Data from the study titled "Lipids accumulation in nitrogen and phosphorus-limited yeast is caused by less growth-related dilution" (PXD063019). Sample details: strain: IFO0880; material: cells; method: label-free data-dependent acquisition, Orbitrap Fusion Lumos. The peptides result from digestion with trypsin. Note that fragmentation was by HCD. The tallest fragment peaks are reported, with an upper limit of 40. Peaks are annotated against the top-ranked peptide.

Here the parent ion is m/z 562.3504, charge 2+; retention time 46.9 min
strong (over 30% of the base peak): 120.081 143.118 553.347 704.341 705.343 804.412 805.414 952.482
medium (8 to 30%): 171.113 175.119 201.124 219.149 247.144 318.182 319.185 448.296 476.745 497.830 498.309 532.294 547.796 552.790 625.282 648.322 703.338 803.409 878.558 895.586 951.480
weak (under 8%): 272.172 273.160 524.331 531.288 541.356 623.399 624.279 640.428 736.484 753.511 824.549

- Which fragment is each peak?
  p-H2O++ = 553.347, a2 = 201.124, y9++ = 497.830, y8++ = 448.296, y1 = 175.119, y8 = 895.586, y8-NH3 = 878.558, y2 = 272.172, y5 = 640.428, y4-NH3 = 524.331, y5-NH3 = 623.399, y6-NH3 = 736.484, y6 = 753.511, y4 = 541.356, y7 = 824.549

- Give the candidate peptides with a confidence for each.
  EVAALVLRPR, very strong, 99%

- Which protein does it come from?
  CBF/Mak21 family-domain containing protein (AAT19DRAFT_12600, A0A2T0AGQ8, Rhodotorula toruloides), residues 487 to 496 (shared; other genes: 3).

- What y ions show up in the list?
  y1, y2, y4, y5, y6, y7, y8 and y9.

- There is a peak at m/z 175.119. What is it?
  Identity of m/z 175.119: y1 - the last residue (R), charge 1+.

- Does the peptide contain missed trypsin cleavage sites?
  None present.